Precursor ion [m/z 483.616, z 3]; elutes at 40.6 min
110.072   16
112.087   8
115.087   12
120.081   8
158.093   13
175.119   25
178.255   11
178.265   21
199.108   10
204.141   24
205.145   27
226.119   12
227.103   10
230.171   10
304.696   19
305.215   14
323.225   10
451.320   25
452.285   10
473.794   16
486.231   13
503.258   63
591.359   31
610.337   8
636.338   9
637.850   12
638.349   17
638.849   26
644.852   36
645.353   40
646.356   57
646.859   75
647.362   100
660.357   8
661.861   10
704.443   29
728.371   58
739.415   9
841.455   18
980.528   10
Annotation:
immonium R-NH3	112.087
immonium F	120.081
y1-NH3	158.093
y1	175.119
b2^2	304.696
intact tag	305.215
b1	452.285
b5^2	473.794
y5-NH3	486.231
y5	503.258
b2-NH3	591.359
b3-NH3	704.443
y7	728.371
y8	841.455
y9-NH3	980.528
Best candidate: [TMTpro]-FRLPQPSSGR, probability 0.99
Chemical formula: C58[13C]7H106N18[15N]2O17; Calculated monoisotopic mass: 1447.8220 Da; Explained intensity: 36%; Bond coverage: 5 of 9; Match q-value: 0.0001; Protein's organism: Mus musculus

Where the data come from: The sample originates from Mus musculus. Digest: trypsin. MS/MS on Orbitrap Fusion Lumos, fragmentation by HCD.